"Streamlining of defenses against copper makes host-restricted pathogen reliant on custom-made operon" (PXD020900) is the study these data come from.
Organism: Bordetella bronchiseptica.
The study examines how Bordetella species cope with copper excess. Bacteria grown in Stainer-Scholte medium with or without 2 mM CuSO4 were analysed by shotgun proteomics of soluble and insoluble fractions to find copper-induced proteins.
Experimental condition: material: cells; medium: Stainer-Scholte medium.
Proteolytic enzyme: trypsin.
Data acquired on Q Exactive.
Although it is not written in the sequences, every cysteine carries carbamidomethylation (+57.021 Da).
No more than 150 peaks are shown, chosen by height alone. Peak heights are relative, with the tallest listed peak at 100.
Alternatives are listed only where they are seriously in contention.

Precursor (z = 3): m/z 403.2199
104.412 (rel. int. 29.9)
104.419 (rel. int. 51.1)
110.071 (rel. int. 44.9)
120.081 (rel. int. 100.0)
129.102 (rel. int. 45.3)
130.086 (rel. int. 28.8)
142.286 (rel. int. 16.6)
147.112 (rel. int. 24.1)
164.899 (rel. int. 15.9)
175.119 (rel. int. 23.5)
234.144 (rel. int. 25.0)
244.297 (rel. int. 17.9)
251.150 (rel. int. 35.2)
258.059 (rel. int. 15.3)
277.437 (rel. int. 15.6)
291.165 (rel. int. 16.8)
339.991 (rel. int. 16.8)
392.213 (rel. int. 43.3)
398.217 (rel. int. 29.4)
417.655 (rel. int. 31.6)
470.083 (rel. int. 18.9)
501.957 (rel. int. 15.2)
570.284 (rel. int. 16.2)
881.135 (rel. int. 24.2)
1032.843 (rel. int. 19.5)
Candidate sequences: {"IHFAFTVTGSK": "99%"}
Chemical formula: C57H86N14O15
Monoisotopic mass: 1206.6397 Da
Matched intensity: 54%
Protein match: OsmC-like protein (L490_0624, A0ABR4RN83)
Residues: 91-101
Species: Bordetella bronchiseptica
Stretches of unproven order: I1-H2, A4-V7
Peaks accounted for: 110.071 imm. H; 120.081 imm. F; 129.102 y1-H2O+; 130.086 y1-NH3+; 147.112 y1+; 234.144 y2+; 251.150 b2+; 291.165 y3+; 392.213 y4+; 398.217 b3+